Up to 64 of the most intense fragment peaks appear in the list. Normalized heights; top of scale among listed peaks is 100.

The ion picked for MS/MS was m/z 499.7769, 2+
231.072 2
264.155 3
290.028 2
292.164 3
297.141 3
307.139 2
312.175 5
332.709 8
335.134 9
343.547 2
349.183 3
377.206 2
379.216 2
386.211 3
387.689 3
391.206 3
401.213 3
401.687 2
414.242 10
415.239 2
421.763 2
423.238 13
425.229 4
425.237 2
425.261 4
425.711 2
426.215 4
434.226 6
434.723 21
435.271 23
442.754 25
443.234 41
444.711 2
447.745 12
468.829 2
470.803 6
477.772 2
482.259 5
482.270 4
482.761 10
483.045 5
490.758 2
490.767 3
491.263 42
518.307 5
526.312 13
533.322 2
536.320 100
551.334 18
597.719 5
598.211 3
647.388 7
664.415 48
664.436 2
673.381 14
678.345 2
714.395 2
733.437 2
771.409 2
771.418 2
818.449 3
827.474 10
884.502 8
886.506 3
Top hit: NGYKTFRL (very strong)
PTMs: none
Calculated monoisotopic mass: 997.5345 Da
Explained intensity: 57%
Source protein: Transcription factor Atoh8 (Atoh8, Q99NA2)
Observed mass: 997.539 Da
Fragment matches:
int(YK): 292.164
a3: 307.139
y5++: 332.709
b3: 335.134
y6++: 414.242
b7-H2O++: 425.229
b7-NH3++: 425.711
b7++: 434.226
y3: 435.271
y7++: 442.754
parent-H2O++: 490.767
parent-NH3++: 491.263
y4-H2O: 518.307
int(KTFR): 533.322
y4: 536.320
y5-NH3: 647.388
y5: 664.415
y6: 827.474
y7: 884.502

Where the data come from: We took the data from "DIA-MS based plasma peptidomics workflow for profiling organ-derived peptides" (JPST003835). Derived from Mus musculus. Experimental condition: material: plasma; extract: endogenous peptide extract. The samples were not digested with a protease. What were the spectra measured on? timsTOF HT.